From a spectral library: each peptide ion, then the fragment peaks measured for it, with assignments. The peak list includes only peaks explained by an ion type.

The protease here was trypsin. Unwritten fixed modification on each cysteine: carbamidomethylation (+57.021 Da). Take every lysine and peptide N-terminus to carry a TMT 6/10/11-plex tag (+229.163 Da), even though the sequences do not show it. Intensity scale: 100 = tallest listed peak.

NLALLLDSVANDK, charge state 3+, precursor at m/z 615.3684
199.180 6 int. LL-CO
227.175 6 int. LL
229.118 7 int. LD
230.170 78 cleaved tag
344.212 9 b1
376.274 70 y1
429.302 4 a2
457.295 17 b2
491.301 16 y2
528.333 55 b3
588.321 5 y3-NH3
605.344 26 y3
613.423 6 a4
641.416 100 b4
659.355 7 y4-NH3
676.380 39 y4
726.505 5 a5
754.500 59 b5
862.481 5 y6
867.586 6 b6
982.609 5 b7
983.611 5 b7 isotope
1051.628 7 b8-H2O
Match probability: 0.99

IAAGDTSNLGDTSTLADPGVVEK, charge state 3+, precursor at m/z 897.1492
155.082 18 int. PG
217.082 12 int. DT
230.170 60 cleaved tag
254.150 15 int. PGV
274.104 11 int. GDT
343.254 13 b1
376.275 45 y1
414.292 15 b2
429.269 11 y6++
485.328 12 b3
505.318 37 y2
604.387 49 y3
657.376 49 b5
703.455 10 y4
758.424 17 b6
760.478 15 y5
845.458 13 b7
857.529 100 y6
959.498 41 b8
972.555 13 y7
1043.588 8 y8
1044.591 8 a9
1072.584 15 b9
1129.604 9 b10
1244.629 8 b11
Match probability: 0.99

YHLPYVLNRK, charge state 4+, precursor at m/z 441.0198
110.071 100 imm(H)
136.075 18 imm(Y)
230.170 96 cleaved tag
233.128 29 int. PY-CO
261.123 25 int. PY
265.649 13 b2++
360.193 12 int. PYV
365.238 24 a1
376.274 44 y1
393.233 70 b1
429.788 36 y5++
502.295 33 a2
511.321 41 y6++
530.291 84 b2
559.847 92 y7++
742.469 11 y4-NH3
Match probability: 0.99

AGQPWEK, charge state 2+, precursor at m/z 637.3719
230.170 100 cleaved tag
273.212 18 a1
301.207 23 b1
358.228 25 b2
376.275 51 y1
458.292 38 a3
486.287 67 b3
505.318 22 y2
691.399 12 y3
741.423 11 a5
769.414 6 b5
788.449 75 y4
898.463 9 b6
973.526 10 y6
Match probability: 0.99